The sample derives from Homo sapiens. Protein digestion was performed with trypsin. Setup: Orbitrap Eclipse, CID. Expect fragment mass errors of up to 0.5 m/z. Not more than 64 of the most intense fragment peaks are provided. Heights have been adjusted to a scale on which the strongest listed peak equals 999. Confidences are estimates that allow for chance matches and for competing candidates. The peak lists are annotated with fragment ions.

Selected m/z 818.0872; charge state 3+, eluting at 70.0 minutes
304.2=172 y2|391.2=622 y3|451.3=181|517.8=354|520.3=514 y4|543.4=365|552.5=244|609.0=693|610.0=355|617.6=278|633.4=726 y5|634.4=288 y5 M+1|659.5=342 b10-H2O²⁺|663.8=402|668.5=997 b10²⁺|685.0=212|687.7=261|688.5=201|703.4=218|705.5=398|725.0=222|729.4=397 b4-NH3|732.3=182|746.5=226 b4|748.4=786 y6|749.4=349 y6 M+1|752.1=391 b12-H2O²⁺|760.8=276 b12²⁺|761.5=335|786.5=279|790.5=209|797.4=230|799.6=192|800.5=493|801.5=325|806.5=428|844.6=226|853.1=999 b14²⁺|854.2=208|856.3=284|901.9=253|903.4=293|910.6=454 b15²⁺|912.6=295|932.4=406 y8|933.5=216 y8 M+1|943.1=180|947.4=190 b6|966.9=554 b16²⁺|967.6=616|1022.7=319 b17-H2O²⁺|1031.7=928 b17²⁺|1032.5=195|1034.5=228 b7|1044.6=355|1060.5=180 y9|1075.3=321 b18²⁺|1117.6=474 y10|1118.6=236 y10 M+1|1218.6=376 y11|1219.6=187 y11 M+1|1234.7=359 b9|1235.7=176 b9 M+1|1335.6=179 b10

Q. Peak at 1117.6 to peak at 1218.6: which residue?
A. A residue mass of 101.0, that of threonine (T), matches the observed gap of 101.0.

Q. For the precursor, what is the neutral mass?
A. The neutral mass is 2451.240 Da, from (m/z − 1.00728) × 3.

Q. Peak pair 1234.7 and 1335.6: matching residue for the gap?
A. Gap 100.9: threonine (T), residue mass 101.0.

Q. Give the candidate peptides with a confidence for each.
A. (tmtpro)-ALQESNSSLTGQLADLESER, probability 0.99

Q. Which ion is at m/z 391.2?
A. m/z 391.2 is assigned as y3, that is, the last 3 residues (SER), charge 1+.

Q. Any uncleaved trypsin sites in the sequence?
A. Missed sites: 0.